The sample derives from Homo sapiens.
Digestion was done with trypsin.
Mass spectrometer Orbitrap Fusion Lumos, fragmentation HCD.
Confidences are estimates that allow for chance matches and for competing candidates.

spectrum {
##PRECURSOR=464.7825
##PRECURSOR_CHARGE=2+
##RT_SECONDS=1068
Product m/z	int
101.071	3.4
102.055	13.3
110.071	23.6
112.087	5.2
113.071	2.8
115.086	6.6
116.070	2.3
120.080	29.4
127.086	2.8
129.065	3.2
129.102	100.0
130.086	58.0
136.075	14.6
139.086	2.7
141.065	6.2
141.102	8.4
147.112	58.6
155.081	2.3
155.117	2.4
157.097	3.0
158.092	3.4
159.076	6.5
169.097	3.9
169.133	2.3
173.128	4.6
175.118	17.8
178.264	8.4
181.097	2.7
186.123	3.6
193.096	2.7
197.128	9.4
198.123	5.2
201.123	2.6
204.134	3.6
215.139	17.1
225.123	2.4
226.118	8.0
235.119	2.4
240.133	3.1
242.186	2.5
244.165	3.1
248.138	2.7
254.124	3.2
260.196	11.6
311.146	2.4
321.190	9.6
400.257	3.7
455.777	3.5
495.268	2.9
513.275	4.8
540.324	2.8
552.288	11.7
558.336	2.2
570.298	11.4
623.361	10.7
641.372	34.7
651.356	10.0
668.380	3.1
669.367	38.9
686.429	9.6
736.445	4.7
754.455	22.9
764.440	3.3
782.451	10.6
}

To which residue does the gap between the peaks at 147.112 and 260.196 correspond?
That is a gap of 113.084, so it matches leucine or isoleucine (L/I) (residue mass 113.084).

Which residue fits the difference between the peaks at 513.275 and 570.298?
It works out to 57.023, which fits glycine (G) (residue mass 57.021).

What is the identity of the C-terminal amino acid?
Lysine [K].

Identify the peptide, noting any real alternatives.
ELNRGVIK, 0.99

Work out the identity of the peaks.
ion	m/z
a1	102.055
R-NH3 immonium	112.087
y1-H2O	129.102
y1-NH3	130.086
y1	147.112
a2	215.139
b2-H2O	225.123
y2-H2O	242.186
b4-H2O²⁺	248.138
y2	260.196
y7²⁺	400.257
p-H2O²⁺	455.777
b4-H2O	495.268
b4	513.275
b5-H2O	552.288
b5	570.298
a6	641.372
b6-H2O	651.356
b6	669.367
y6	686.429
a7	754.455
b7-H2O	764.440
b7	782.451